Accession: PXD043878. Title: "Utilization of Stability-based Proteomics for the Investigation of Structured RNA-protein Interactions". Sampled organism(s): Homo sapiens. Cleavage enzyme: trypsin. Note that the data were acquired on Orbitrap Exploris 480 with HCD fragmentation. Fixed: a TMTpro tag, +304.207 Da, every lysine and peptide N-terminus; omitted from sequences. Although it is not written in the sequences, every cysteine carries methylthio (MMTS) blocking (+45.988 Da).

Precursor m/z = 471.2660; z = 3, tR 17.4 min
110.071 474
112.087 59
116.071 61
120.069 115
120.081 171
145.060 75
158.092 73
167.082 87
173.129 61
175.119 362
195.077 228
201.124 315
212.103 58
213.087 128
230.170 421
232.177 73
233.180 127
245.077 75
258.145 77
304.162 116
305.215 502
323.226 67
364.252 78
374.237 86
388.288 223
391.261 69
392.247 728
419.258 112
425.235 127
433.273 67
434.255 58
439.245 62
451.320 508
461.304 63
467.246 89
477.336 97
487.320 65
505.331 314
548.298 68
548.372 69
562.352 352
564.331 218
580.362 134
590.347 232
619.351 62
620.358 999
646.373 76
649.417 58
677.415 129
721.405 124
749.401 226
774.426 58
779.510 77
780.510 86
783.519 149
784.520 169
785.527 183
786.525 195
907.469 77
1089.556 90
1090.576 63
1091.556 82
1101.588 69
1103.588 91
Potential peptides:
1) SLEDDPK (low)
2) SIEDDPK (low)
Neutral mass: 1410.776 Da
Ion assignments (best match): 305.215 [intact tag], 364.252 [a(1)], 392.247 [b(1)], 451.320 [y(1)], 477.336 [a(2)], 487.320 [b(2)-H2O], 505.331 [b(2)], 548.372 [y(2)], 646.373 [y(3)-NH3], 721.405 [a(4)], 749.401 [b(4)], 907.469 [y(5)]